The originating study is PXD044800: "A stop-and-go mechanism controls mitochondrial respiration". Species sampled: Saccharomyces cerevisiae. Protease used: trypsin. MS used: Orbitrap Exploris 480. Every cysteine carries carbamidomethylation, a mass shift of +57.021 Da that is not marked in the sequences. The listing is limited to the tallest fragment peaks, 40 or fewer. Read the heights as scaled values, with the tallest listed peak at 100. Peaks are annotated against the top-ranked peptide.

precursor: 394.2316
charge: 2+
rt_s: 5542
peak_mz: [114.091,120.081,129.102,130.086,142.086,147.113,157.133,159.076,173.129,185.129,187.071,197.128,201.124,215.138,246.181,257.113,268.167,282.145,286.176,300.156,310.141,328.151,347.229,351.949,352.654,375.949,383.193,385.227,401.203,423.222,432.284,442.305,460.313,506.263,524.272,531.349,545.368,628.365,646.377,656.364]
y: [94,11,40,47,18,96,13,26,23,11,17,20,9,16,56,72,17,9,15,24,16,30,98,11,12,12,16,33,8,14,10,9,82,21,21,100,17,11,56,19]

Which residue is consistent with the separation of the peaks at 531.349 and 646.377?
Between the peaks lies a gap of 115.028, matching aspartate (D), for which the residue mass is 115.027.

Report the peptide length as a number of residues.
7 residues in total.

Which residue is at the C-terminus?
K, lysine.

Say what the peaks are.
y(5) at 531.349 | y(3) at 347.229 | y(1) at 147.113 | a(1) at 114.091 | y(4) at 460.313 | b(2) at 257.113 | y(2) at 246.181 | y(6) at 646.377 | y(1)-NH3 at 130.086 | y(1)-H2O at 129.102 | prec-H2O++ at 385.227 | b(3) at 328.151 | int(DA-CO) at 159.076 | a(3) at 300.156 | int(TV-CO) at 173.129 | b(5)-H2O at 524.272 | int(IT-H2O) at 197.128 | b(1) at 142.086 | int(DA) at 187.071 | int(AIT-H2O) at 268.167 | int(IT) at 215.138 | b(3)-H2O at 310.141 | int(AIT) at 286.176 | b(4)-H2O at 423.222 | int(AI-CO) at 157.133 | int(AI) at 185.129 | y(6)-H2O at 628.365 | y(4)-H2O at 442.305 | int(TV) at 201.124 | int(DAIT) at 401.203

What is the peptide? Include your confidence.
(+27.99)-IDAITVK
Probability: 0.90

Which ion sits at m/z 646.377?
What appears at m/z 646.377 is y(6), namely the last 6 residues (DAITVK), charge 1+.

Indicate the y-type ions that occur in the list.
y1, y2, y3, y4, y5 and y6.

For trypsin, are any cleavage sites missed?
None present.

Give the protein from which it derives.
Cytochrome b-c1 complex subunit 1, mitochondrial (COR1, P07256), residues 410 to 416.